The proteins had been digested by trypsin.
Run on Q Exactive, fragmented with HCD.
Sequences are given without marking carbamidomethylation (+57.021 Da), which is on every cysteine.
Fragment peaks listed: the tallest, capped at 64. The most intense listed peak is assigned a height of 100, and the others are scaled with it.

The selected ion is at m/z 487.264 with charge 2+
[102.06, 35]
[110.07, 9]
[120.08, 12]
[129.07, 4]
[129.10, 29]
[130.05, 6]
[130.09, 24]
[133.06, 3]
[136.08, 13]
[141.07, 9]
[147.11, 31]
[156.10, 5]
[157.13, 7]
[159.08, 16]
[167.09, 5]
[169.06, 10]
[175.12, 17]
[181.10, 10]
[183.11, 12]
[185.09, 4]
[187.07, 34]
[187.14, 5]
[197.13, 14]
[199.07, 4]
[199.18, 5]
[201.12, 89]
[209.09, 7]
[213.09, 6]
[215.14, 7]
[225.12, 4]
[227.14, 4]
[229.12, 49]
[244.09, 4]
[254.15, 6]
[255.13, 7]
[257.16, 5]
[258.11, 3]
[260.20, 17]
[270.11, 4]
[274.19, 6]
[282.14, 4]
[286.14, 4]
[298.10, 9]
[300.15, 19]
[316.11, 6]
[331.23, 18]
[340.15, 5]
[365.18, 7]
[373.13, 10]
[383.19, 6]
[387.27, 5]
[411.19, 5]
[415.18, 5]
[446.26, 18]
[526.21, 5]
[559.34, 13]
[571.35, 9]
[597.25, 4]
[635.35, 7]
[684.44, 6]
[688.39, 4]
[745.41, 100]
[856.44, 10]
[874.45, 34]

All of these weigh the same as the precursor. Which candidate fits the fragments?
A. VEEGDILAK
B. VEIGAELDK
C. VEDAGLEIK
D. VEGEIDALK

Candidate D.

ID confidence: 0.99
Labelled peaks: {"102.06": "immonium E", "129.10": "y1-18", "130.09": "y1-17", "147.11": "y1", "159.08": "internal-EG-28", "169.06": "internal-EG-18", "187.07": "internal-EG", "201.12": "a2", "229.12": "b2", "260.20": "y2", "282.14": "internal-GEI-18", "286.14": "b3", "298.10": "internal-EGE-18", "300.15": "internal-GEI", "316.11": "internal-EGE", "331.23": "y3", "415.18": "b4", "446.26": "y4", "559.34": "y5", "688.39": "y6", "745.41": "y7", "856.44": "y8-18", "874.45": "y8"}